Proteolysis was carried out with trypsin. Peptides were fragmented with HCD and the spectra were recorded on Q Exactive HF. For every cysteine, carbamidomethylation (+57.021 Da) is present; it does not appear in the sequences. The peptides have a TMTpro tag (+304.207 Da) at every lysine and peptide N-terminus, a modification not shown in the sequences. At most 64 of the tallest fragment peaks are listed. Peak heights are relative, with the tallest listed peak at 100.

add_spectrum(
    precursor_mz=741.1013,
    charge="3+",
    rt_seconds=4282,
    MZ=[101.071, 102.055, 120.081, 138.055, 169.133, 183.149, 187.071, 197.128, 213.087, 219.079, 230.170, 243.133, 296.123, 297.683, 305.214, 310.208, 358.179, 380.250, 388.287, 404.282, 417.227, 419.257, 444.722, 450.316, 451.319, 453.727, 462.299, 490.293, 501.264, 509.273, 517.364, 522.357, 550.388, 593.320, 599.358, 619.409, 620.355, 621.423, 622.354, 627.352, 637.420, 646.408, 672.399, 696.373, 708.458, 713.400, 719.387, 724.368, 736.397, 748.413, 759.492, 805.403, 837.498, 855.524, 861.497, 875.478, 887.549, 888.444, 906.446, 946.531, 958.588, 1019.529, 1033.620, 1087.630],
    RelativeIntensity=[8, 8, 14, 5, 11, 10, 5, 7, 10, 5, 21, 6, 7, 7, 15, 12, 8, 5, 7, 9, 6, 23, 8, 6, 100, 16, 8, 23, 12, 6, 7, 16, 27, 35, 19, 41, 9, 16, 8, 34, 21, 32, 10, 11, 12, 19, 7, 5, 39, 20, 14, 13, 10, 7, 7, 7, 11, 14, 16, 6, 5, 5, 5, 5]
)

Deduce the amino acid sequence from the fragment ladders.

From precursor m/z 741.1013 and charge 3+, the neutral mass comes to 2220.282 Da.

y ions: C-terminus first, starting mass water plus a proton (19.018):
y1 451.319: +432.301 = K(+304.21)
y2 550.388: +99.069 = V
y3 621.423: +71.035 = A
y5 837.498: +216.075 = a gap that could be D + T, or E + S
y7 1033.620: +196.122 = a gap that could be P + V
From the last y ion to the whole peptide (MH+): 1187.67 = a gap, not read here

Reading the b ions from the N-terminus, with a proton (1.007) as the start:
b1 404.282: +403.275 = V with the terminal +304.21
b2 517.364: +113.082 = L/I
b3 646.408: +129.044 = E
b4 759.492: +113.084 = L/I
b5 887.549: +128.057 = Q
b6 958.588: +71.039 = A
b7 1087.630: +129.042 = E

Across the two ladders, b 1087.630 to the complement of y 1033.620: 101.05 = T

The steps fix VLELQAET[196.122][216.075]AVK, where a mass stands for residues that they leave open. Read L as L or I.

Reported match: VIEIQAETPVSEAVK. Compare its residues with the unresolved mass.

PV accounts for the 196.122 gap (calc. 196.121).
SE accounts for the 216.075 gap (calc. 216.075).
Whole peptide: calculated 2220.286 Da, measured 2220.282.

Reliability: very high, 99%
Assigned peaks: 451.32 -> y1; 550.39 -> y2; 621.42 -> y3; 837.50 -> y5; 419.26 -> y5(2+); 1033.62 -> y7; 404.28 -> b1; 517.36 -> b2; 646.41 -> b3; 759.49 -> b4; 887.55 -> b5; 958.59 -> b6; 1087.63 -> b7; 101.07 -> imm(Q); 102.06 -> imm(E); 305.21 -> whole tag